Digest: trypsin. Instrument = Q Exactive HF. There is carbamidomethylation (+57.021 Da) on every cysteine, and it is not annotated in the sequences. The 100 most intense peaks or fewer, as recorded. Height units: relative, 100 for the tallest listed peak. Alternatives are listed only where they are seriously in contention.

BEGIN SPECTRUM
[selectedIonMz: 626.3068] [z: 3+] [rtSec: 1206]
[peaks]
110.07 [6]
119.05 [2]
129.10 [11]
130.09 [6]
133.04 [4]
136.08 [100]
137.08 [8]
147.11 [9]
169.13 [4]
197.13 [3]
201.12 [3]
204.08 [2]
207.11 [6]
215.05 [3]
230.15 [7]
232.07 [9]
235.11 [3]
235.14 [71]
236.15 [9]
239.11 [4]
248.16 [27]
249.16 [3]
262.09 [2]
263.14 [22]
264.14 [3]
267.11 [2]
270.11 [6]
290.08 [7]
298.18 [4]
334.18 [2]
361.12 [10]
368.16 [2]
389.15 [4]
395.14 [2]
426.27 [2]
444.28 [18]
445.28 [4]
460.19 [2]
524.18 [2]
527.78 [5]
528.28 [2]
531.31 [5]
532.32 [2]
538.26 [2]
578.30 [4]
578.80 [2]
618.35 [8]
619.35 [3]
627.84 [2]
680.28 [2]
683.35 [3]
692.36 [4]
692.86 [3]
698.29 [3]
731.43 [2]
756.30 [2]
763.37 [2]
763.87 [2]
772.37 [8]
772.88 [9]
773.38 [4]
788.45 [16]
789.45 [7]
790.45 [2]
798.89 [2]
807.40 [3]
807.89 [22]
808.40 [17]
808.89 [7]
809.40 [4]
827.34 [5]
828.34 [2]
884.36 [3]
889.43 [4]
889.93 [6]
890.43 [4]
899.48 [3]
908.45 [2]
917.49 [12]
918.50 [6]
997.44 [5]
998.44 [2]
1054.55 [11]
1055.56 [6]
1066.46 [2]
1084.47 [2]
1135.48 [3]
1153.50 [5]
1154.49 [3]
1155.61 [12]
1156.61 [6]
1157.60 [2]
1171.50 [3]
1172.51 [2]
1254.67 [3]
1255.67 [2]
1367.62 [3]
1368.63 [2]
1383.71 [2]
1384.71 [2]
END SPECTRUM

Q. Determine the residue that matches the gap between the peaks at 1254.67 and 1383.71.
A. That is a gap of 129.04, so it matches glutamate (E) (residue mass 129.04).

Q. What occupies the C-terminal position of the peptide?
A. Lysine, written K.

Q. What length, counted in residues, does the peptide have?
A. 17 residues.

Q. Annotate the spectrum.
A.
147.11: y1 +K
248.16: y2 +T
444.28: y4 +PV
531.31: y5 +S
618.35: y6 +S
731.43: y7 +L
788.45: y8 +G
917.49: y9 +Q[+0.9840]
1054.55: y10 +H
527.78: y10 2+
1155.61: y11 +T
578.30: y11 2+
1254.67: y12 +V
1383.71: y13 +E
692.36: y13 2+
772.37: y14 2+ +C
807.89: y15 2+ +A
889.43: y16 2+ +Y
263.14: b2 +VY
334.18: b3 +A
129.10: y1-H2O
130.09: y1-NH3
230.15: y2-H2O
426.27: y4-H2O
899.48: y9-H2O
683.35: y13-H2O 2+
763.37: y14-H2O 2+
763.87: y14-NH3 2+
798.89: y15-H2O 2+
235.14: a2
169.13: internal PV-CO
197.13: internal PV
201.12: internal VT
204.08: internal AC-CO
207.11: internal YA-CO
232.07: internal AC
235.11: internal YA
239.11: internal TH
262.09: internal CE-CO
267.11: internal HQ[+0.9840]
290.08: internal CE
298.18: internal PVT
361.12: internal ACE
368.16: internal THQ[+0.9840]
389.15: internal CEV
395.14: internal YAC
460.19: internal ACEV
524.18: internal YACE
110.07: imm. H
133.04: imm. C(cam)
136.08: imm. Y
137.08: imm. Y isotope
236.15: a2 isotope
249.16: y2 isotope
264.14: b2 isotope
445.28: y4 isotope
528.28: y10 2+ isotope
532.32: y5 isotope
578.80: y11 2+ isotope
619.35: y6 isotope
692.86: y13 2+ isotope
772.88: y14 2+ isotope
773.38: y14 2+ 2nd isotope
789.45: y8 isotope
790.45: y8 2nd isotope
808.40: y15 2+ isotope
808.89: y15 2+ 2nd isotope
809.40: y15 2+ 3rd isotope
889.93: y16 2+ isotope
890.43: y16 2+ 2nd isotope
918.50: y9 isotope
1055.56: y10 isotope
1156.61: y11 isotope
1157.60: y11 2nd isotope
1384.71: y13 isotope

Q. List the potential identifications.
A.
1. VYACEVTHQ[+0.9840]GLSSPVTK: very high

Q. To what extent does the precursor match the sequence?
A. The error is -2.7 ppm relative to the theoretical m/z of 626.3085.

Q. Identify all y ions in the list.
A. y1, y2, y4, y5, y6, y7, y8, y9, y10, y11, y12, y13, y14, y15 and y16.

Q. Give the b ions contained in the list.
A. b2 and b3.

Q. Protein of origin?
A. Immunoglobulin kappa constant (IGKC, P01834), residues 84 to 100 (not unique: other genes encoding it, 1).